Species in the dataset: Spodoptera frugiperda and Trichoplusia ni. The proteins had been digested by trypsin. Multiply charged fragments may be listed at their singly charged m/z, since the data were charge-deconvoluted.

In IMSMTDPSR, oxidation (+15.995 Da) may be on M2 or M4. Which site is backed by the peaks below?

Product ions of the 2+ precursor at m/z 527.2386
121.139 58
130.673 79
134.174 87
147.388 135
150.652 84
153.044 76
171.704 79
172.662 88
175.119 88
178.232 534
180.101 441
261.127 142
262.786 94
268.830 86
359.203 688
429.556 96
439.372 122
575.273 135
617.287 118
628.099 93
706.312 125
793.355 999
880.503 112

Compatible with b2 at 261.127, y6 at 706.312 and y7 at 793.355: M2. Not compatible: M4. The location is M2: IM[Oxidation]SMTDPSR.

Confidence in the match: firm
Assigned peaks: y1 (175.119), b2 (261.127), y3 (359.203), y5 (575.273), y6 (706.312), y7 (793.355)